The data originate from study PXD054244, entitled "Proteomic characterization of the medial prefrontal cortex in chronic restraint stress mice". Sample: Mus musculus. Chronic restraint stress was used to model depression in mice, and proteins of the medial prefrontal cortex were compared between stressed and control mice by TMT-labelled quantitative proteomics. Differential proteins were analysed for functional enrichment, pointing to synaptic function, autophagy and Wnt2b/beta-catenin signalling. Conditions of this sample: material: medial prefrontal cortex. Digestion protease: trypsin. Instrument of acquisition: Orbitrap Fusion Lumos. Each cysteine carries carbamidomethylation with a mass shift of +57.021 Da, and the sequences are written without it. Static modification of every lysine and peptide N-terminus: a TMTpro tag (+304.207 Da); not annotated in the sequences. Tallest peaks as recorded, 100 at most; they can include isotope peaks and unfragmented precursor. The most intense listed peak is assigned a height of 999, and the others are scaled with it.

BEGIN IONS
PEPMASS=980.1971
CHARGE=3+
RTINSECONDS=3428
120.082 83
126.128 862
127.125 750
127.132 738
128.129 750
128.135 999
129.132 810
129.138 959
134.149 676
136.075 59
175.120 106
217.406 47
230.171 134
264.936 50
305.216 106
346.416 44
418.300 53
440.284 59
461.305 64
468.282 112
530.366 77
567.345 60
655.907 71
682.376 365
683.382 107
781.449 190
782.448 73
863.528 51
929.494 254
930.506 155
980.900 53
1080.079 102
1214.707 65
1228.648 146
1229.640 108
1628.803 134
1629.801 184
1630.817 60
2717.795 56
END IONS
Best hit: YVDVPKPGMDLADTYIMFVR (90%)
Modified residues: only the fixed ones
Intensity explained: 92%
Backbone bonds with an ion: 8 of 19
Source protein: Calcium-dependent secretion activator 2 (Cadps2, Q8BYR5)
Organism: Mus musculus
Order not fixed by the main ion series: P5-K6, P7-D10, L11-D13, T14-V19
Peak assignments:
  120.082 immonium F
  126.128 reporter ion
  127.125 reporter ion
  127.132 reporter ion
  128.129 reporter ion
  128.135 reporter ion
  129.132 reporter ion
  129.138 reporter ion
  134.149 reporter ion
  136.075 immonium Y
  175.120 y1
  305.216 intact tag
  440.284 a1
  468.282 b1
  530.366 int. PK
  567.345 b2
  655.907 b6++
  682.376 b3
  683.382 b3 isotope
  781.449 b4
  782.448 b4 isotope
  929.494 y7
  930.506 int. PKPGMD
  1228.648 y10
  1628.803 y14
  1629.801 y14 isotope
  1630.817 y14 2nd isotope